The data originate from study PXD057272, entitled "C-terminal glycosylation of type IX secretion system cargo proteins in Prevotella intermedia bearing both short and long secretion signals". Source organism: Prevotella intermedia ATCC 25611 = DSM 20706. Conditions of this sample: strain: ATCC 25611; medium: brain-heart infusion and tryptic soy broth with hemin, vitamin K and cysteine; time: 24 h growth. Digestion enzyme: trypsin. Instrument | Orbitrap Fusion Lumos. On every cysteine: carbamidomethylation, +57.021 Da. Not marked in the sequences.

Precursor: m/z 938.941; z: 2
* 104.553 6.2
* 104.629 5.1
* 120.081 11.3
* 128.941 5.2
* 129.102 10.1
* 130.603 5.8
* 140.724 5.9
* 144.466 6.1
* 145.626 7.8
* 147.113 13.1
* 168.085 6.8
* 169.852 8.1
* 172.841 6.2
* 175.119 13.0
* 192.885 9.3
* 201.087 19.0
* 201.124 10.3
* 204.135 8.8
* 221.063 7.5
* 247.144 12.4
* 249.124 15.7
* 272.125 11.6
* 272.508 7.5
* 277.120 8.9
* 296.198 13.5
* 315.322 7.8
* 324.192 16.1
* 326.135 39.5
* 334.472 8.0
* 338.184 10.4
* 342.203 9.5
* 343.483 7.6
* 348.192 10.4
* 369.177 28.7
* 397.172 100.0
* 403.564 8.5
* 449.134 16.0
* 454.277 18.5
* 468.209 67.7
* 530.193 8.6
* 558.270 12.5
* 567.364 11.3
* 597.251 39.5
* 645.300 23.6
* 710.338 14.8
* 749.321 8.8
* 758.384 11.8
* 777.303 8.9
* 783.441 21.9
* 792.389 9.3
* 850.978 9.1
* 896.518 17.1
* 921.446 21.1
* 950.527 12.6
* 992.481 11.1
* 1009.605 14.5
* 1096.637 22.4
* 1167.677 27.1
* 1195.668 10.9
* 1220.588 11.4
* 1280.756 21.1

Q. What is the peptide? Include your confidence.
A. [-17.0265]-QLVSDMDLAYLSGYYR (0.99)

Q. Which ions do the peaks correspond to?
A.
y5: 645.300
y7: 921.446
b3: 324.192
a3: 296.198
y1: 175.119
y4: 558.270
y6: 758.384
y10: 1220.588
y8: 992.481
y2: 338.184

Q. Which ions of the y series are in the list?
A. y1, y2, y4, y5, y6, y7, y8 and y10.